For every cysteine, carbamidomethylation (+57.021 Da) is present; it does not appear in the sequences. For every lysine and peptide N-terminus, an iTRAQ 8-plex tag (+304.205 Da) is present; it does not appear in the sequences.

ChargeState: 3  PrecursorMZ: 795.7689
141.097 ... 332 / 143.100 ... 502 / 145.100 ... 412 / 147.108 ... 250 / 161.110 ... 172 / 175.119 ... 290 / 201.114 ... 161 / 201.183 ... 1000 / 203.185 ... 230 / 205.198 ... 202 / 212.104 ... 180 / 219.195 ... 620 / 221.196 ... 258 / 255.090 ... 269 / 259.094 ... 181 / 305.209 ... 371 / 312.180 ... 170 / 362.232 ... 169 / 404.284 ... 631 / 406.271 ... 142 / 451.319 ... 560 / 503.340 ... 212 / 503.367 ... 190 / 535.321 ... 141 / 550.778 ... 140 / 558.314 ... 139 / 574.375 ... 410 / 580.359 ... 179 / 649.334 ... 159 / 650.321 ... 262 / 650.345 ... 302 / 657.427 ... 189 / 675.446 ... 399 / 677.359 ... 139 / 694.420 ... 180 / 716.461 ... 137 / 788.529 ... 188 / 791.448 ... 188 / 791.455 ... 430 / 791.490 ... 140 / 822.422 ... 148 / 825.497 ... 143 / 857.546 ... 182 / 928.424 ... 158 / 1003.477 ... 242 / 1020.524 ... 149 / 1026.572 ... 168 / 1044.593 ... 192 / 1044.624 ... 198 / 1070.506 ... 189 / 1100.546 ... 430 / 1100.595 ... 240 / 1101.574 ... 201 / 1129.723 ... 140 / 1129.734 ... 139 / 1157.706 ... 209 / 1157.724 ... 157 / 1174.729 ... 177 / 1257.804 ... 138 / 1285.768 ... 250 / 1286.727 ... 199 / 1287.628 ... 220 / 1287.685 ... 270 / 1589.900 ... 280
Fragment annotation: 451.32 = y1 +K; 580.36 = y2 +E; 791.46 = y4 +PN; 404.28 = b1 +V; 503.34 = b2 +V; 574.38 = b3 +A; 675.45 = b4 +T; 788.53 = b5 +I; 657.43 = b4-H2O; 857.55 = b6-H2O
Sequence: VVATISSTQEGDTPNEK isolated at M+1 (prob. 0.75); or something unlisted (prob. 0.25)

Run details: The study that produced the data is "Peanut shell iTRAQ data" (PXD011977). The biological material was derived from Arachis hypogaea. Digestion protease: trypsin. Acquired on TripleTOF 5600.